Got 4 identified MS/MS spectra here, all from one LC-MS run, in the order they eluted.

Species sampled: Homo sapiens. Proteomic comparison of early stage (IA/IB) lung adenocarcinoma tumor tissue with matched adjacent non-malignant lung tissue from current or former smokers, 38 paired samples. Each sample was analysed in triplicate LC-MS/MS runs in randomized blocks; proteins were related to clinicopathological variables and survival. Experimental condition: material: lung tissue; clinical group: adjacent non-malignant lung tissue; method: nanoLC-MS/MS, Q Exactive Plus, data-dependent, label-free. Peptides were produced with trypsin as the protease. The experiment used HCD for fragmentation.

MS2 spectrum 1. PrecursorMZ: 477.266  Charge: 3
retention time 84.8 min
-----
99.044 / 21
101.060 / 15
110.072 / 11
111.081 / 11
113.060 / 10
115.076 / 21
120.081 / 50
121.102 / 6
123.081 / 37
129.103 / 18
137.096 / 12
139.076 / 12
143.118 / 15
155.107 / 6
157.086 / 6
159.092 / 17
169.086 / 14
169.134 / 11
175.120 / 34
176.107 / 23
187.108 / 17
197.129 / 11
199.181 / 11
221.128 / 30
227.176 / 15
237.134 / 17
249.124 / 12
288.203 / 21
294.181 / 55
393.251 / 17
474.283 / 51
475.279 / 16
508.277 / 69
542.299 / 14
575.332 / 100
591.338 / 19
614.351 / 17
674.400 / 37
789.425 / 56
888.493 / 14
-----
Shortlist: {"FTPPVVN[Deamidated]VTWLR": "99%"}
Matched intensity: 65%
Source protein: HLA class II histocompatibility antigen, DR alpha chain (HLA-DRA, P01903)
Location: 137-148
Assigned peaks: immonium F at 120.081, immonium W at 159.092, internal PV-CO at 169.134, y1 at 175.120, internal PV at 197.129, a2 at 221.128, b2 at 249.124, y2 at 288.203, internal PPV at 294.181, internal PPVV at 393.251, y3 at 474.283, internal PPVVN[Deamidated] at 508.277, b5 at 542.299, y4 at 575.332, y10²⁺ at 591.338, y5 at 674.400, y6 at 789.425, y7 at 888.493

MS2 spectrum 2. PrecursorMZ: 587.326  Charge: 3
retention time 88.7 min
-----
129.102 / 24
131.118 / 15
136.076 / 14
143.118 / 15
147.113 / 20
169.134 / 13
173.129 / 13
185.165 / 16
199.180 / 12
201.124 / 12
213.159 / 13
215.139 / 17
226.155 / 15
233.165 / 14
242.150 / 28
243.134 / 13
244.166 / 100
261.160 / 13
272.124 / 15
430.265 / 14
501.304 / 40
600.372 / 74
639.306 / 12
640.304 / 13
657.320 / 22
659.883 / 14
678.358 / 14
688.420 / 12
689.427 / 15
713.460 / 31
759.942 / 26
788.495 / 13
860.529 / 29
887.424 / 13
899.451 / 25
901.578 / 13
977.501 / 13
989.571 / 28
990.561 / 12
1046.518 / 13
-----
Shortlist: {"LQEGQTLEFLVASVPK as its M+1 isotope": "90%"}
Matched intensity: 69%
Source protein: Laminin subunit beta-2 (LAMB2, P55268)
Location: 602-617
Assigned peaks: y1-H2O at 129.102, y1 at 147.113, internal LV-CO at 185.165, internal LV at 213.159, internal TL at 215.139, y2-H2O at 226.155, internal FL-CO at 233.165, b2 at 242.150, internal LE at 243.134, y2 at 244.166, internal FL at 261.160, y4 at 430.265, y5 at 501.304, y6 at 600.372, b6-H2O at 639.306, b6-H2O 13C at 640.304, b6 at 657.320, y7 at 713.460, y8 at 860.529, b8 at 899.451, y9 at 989.571, b9 at 1046.518

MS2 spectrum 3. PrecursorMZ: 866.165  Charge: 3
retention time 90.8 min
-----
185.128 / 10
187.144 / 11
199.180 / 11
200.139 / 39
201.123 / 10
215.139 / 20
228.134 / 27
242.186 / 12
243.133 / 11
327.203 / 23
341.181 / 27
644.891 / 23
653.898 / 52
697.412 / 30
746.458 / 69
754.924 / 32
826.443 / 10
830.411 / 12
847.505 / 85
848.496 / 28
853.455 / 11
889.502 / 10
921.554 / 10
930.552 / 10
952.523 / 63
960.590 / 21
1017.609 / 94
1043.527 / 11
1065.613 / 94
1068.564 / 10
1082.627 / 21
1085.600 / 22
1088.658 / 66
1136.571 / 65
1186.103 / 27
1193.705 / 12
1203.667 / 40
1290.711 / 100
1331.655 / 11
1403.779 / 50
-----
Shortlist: {"ASPQLREAVLKLSDAGITPLFLTR": "90%"}
Matched intensity: 72%
Source protein: Collagen alpha-3(VI) chain (COL6A3, P12111)
Location: 2522-2545
Assigned peaks: internal IT-CO at 187.144, internal LS at 201.123, internal IT at 215.139, a3 at 228.134, internal LK at 242.186, b12-H2O²⁺ at 644.891, b12²⁺ at 653.898, b13²⁺ at 697.412, y6 at 746.458, b14²⁺ at 754.924, y7 at 847.505, b8 at 853.455, b9 at 952.523, y8 at 960.590, y9 at 1017.609, b10 at 1065.613, y10 at 1088.658, b11 at 1193.705, y11 at 1203.667, y12 at 1290.711, y13 at 1403.779

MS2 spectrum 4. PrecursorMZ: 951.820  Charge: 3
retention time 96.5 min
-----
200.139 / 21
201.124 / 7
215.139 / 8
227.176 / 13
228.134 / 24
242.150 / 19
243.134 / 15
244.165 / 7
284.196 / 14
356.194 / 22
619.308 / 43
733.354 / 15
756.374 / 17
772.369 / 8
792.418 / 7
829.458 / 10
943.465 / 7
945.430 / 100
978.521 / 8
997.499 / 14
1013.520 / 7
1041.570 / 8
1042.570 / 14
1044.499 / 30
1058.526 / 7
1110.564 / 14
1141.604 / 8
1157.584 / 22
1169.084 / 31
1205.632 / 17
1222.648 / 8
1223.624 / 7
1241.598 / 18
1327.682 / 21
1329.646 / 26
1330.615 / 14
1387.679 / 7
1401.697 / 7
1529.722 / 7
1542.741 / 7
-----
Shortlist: {"NIQVDEANLLTWQGLIVPDNPPYDK as its M+1 isotope": "90%"}
Matched intensity: 58%
Source protein: Ubiquitin-conjugating enzyme E2 L3 (UBE2L3, P68036)
Location: 24-48
Assigned peaks: a2 at 200.139, internal LT at 215.139, internal LL at 227.176, b2 at 228.134, internal IQ at 242.150, internal GLI at 284.196, b3 at 356.194, y5 at 619.308, y6 at 733.354, y8 at 945.430, b9 at 997.499, y9 at 1044.499, b10 at 1110.564, y10 at 1157.584, y12 at 1327.682